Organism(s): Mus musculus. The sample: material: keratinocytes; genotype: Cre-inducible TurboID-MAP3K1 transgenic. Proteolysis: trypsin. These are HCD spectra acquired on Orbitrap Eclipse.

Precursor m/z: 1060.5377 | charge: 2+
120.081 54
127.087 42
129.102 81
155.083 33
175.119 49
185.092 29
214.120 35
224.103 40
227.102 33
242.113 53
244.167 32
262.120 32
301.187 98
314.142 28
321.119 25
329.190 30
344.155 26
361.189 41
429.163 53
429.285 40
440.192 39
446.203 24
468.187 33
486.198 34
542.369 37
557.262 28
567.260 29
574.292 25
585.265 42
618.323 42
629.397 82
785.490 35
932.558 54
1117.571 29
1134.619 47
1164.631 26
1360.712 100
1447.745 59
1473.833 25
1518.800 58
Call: GPSFNVASPESDFGVSLKGPK (confident, 99%)
Molecular formula: C95H146N24O31 | Precursor mass error: +1.1 ppm | Bonds covered: 13 of 20 | Protein's organism: Mus musculus | Precursor neutral mass: 2119.061 Da
Annotation: y13 = 1360.712 | y3 = 301.187 | y6 = 629.397 | y1-H2O = 129.102 | y14 = 1447.745 | y15 = 1518.800 | y9 = 932.558 | immonium F = 120.081 | b3 = 242.113 | internal-PESD = 429.163 | y11 = 1134.619 | a2 = 127.087 | b6-NH3 = 585.265 | internal-FNV = 361.189 | y4 = 429.285 | b3-H2O = 224.103 | y5 = 542.369 | a3 = 214.120 | y8 = 785.490 | b5-NH3 = 486.198 | b2 = 155.083 | internal-PE = 227.102 | y2 = 244.167 | internal-FN = 262.120 | internal-PS = 185.092 | internal-PSFN = 446.203